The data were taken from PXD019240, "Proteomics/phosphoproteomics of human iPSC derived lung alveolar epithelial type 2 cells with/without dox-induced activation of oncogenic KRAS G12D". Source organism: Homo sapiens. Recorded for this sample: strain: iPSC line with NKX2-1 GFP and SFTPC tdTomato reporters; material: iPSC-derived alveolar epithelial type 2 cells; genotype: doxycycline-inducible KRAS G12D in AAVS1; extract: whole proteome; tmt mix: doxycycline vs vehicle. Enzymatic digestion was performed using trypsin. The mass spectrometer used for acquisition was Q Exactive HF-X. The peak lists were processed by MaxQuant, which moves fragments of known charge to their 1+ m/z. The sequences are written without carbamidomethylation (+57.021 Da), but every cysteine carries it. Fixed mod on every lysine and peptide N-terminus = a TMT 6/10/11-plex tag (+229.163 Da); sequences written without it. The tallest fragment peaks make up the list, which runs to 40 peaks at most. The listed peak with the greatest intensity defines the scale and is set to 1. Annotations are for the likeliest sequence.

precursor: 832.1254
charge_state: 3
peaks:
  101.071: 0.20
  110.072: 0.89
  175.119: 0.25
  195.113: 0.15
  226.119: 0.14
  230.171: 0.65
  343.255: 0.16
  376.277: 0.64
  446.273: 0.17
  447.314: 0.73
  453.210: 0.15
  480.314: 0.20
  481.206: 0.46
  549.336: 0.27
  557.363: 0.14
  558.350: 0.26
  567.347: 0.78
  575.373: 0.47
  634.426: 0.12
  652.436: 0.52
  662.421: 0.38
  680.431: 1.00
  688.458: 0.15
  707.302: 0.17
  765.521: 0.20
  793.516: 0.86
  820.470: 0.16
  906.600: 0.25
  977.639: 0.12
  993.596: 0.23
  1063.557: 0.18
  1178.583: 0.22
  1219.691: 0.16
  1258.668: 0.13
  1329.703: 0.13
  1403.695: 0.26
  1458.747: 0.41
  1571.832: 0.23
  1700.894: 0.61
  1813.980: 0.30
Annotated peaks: 175.119: y1 | 446.273: y4 | 820.470: y7 | 1063.557: y9 | 1178.583: y10 | 1403.695: y12 | 343.255: b1 | 480.314: b2 | 567.347: b3 | 680.431: b4 | 793.516: b5 | 906.600: b6 | 977.639: b7 | 549.336: b3-H2O | 662.421: b4-H2O | 652.436: a4 | 765.521: a5 | 226.119: int PQ | 101.071: imm. Q | 110.072: imm. H | 230.171: whole tag
Putative peptide: LHSIILANPQDNENFIATVR (0.99)
Theoretical neutral mass: 2493.3543 Da | Mass error: +0.0 ppm | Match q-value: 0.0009 | Protein: High mobility group protein 20A (HMG20A, Q9NP66) | Protein's organism: Homo sapiens | Observed mass: 2493.354 Da | Order not shown by the fragments: P9-Q10, N12-E13, N14-I16, A17-V19